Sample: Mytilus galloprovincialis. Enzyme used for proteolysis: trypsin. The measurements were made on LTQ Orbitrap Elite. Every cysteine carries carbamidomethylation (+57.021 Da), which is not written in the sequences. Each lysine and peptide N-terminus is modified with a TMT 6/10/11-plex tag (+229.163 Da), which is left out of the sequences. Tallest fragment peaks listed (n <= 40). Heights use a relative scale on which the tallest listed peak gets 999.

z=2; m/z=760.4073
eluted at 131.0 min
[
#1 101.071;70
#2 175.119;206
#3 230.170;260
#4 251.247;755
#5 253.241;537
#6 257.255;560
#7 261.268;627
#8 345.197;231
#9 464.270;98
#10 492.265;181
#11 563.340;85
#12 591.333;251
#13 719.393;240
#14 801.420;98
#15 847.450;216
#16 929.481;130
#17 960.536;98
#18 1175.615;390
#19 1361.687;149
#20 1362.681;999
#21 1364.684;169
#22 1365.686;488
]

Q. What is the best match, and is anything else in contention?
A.
1. DFVQQLANAER, 0.99

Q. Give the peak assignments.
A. {"y1": 175.119, "y7": 801.420, "y8": 929.481, "y10": 1175.615, "b1": 345.197, "b2": 492.265, "b3": 591.333, "b4": 719.393, "b5": 847.450, "b6": 960.536, "a2": 464.270, "a3": 563.340, "immonium Q": 101.071, "whole tag": 230.170}

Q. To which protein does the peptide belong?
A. Rootletin (MGAL_10B030738, A0A8B6DTX0), residues 1573 to 1583.